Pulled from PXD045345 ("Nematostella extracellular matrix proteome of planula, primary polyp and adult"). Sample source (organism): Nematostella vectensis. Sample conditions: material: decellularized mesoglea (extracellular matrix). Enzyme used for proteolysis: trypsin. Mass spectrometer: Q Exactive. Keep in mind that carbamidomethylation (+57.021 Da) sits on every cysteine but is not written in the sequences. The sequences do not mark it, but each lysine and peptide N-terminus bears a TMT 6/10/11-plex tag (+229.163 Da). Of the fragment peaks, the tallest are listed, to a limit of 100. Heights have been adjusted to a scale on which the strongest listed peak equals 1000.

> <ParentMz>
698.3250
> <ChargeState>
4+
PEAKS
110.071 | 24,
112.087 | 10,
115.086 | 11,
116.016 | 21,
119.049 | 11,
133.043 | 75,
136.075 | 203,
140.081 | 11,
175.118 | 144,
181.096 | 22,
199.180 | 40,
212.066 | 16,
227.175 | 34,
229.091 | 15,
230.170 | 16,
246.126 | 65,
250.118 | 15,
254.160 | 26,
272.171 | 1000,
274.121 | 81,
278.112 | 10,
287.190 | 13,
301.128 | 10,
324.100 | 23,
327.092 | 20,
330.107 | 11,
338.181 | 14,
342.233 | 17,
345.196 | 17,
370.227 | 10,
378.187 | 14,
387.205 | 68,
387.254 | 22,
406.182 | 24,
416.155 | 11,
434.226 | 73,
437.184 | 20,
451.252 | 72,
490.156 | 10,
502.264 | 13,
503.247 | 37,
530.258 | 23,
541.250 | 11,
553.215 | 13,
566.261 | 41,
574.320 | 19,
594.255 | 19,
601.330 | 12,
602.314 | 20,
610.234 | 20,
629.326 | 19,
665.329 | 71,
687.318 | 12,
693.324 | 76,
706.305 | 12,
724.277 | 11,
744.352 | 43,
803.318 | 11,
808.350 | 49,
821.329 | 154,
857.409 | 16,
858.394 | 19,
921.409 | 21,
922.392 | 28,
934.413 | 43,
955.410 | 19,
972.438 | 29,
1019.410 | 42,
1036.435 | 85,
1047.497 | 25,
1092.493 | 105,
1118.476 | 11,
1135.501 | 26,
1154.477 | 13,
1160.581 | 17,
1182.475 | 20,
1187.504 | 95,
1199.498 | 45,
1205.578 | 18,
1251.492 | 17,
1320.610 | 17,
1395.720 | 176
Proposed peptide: GM[+15.9949]CVDNNYCLLLPNGHYHDPR (confident)
Error: +1.2 ppm | Share of listed intensity explained: 73% | Cleavages seen: 13 of 20 | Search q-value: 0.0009 | Residues the ladder does not order: C9-L11, P13-H16, Y17-D19
Fragment assignments: 272.171 [y2], 136.075 [Imm-Y], 175.118 [y1], 1092.493 [y9], 1036.435 [b7], 274.121 [int(CL)], 693.324 [b4], 133.043 [Imm-C(cam)], 434.226 [b2], 665.329 [a4], 387.205 [int(CLL)], 246.126 [int(CL-CO)], 808.350 [b5], 1199.498 [b8], 744.352 [b5-CH4SO], 1019.410 [b7-NH3], 566.261 [a3], 199.180 [int(LL-CO)], 227.175 [int(LL)], 972.438 [b7-CH4SO], 922.392 [b6], 254.160 [y2-H2O], 1135.501 [b8-CH4SO], 406.182 [int(PNGH)], 110.071 [Imm-H], 324.100 [int(YC)], 530.258 [b3-CH4SO], 437.184 [int(YCL)], 1182.475 [b8-NH3], 594.255 [b3], 858.394 [b6-CH4SO], 629.326 [b4-CH4SO], 1205.578 [y10], 230.170 [whole tag], 229.091 [int(NN)], 250.118 [int(NY-CO)], 553.215 [int(HYHD)], 287.190 [b1], 706.305 [int(PNGHYH)], 687.318 [y5], 416.155 [int(YHD)], 301.128 [int(HY)], 370.227 [b2-CH4SO], 112.087 [Imm-R-NH3], 278.112 [int(NY)]